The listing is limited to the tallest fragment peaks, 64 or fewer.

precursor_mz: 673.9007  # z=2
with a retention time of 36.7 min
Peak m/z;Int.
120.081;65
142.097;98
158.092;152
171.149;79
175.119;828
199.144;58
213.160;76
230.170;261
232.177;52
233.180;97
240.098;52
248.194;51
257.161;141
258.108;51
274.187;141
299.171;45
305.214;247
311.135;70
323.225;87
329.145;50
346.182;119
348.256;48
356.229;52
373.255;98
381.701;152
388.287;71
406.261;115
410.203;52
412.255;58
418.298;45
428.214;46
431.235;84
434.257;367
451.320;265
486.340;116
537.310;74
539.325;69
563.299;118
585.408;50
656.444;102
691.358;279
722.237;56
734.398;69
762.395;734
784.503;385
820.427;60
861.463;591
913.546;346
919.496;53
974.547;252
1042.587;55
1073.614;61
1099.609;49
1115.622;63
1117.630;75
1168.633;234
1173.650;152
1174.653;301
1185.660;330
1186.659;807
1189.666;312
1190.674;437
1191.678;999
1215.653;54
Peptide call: [+304.2071]-EEQAVLVVR
How sure: very strong
Runners-up: none
Chemical formula: C53[13C]7H104N14[15N]2O18; Monoisotopic mass: 1345.7890 Da; Precursor mass error: -1.6 ppm; Precursor neutral mass: 1345.787 Da; Residues the ladder does not order: none
Peak annotations: {"175.12": "y1 +R", "274.19": "y2 +V", "373.26": "y3 +V", "486.34": "y4 +L", "585.41": "y5 +V", "656.44": "y6 +A", "784.50": "y7 +Q", "913.55": "y8 +E", "434.26": "b1 +[+304.2071]-E", "563.30": "b2 +E", "691.36": "b3 +Q", "762.40": "b4 +A", "861.46": "b5 +V", "974.55": "b6 +L", "1073.61": "b7 +V", "158.09": "y1-NH3", "257.16": "y2-NH3", "356.23": "y3-NH3", "406.26": "a1", "734.40": "a4", "171.15": "internal-VV-CO", "199.14": "internal-VV", "213.16": "internal-VL", "240.10": "internal-EQ-H2O", "258.11": "internal-EQ", "299.17": "internal-QAV", "311.14": "internal-EQA-H2O", "329.15": "internal-EQA", "412.26": "internal-QAVL", "428.21": "internal-EQAV", "305.21": "tag ion"}

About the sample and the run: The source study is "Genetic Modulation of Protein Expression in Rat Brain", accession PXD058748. The sample under study is from Rattus norvegicus. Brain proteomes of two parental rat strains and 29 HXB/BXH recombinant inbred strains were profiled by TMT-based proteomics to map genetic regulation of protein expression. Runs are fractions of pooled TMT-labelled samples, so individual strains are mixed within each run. Digestion enzyme: trypsin. Note that the data were acquired on Orbitrap Fusion with HCD fragmentation.